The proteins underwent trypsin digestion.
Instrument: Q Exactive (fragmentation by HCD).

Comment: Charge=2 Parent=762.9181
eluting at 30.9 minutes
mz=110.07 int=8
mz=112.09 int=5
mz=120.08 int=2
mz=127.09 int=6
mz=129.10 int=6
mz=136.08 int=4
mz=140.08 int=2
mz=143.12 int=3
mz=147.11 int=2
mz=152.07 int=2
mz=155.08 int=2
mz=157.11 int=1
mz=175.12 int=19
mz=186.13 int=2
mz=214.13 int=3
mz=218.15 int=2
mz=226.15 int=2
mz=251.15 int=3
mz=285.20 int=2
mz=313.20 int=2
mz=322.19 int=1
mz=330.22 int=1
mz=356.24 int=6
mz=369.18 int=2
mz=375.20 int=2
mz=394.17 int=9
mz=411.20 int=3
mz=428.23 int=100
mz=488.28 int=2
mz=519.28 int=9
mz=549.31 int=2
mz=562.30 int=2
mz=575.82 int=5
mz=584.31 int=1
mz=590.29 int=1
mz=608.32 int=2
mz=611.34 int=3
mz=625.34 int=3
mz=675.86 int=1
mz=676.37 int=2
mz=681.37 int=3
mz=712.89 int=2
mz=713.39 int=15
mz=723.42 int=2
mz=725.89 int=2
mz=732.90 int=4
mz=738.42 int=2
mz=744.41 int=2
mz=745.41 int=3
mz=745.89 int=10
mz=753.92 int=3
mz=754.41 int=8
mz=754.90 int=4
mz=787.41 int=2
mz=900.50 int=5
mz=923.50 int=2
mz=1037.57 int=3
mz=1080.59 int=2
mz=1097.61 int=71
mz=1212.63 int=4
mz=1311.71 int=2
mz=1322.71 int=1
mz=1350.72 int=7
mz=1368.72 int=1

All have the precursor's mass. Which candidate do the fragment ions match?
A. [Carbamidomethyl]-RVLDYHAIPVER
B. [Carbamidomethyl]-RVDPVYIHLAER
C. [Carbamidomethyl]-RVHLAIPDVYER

B, sequence [Carbamidomethyl]-RVDPVYIHLAER.

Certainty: strong
Assigned peaks:
428.23	b3
1097.61	y9
175.12	y1
519.28	b8^2
754.41	parent-NH3^2
110.07	imm H
1350.72	b11
575.82	b9^2
900.50	b7
112.09	imm R-NH3
1212.63	y10
136.08	imm Y
625.34	y5
251.15	int. IH
753.92	parent-H2O^2
214.13	b1
611.34	b10^2
411.20	b3-NH3
1311.71	y11
375.20	y3
787.41	b6
285.20	a2
1080.59	y9-NH3
549.31	y9^2
186.13	a1
313.20	b2
608.32	y5-NH3
738.42	y6
488.28	y4
723.42	int. PVYIHL
157.11	y1-H2O
675.86	b11^2
322.19	int. HLA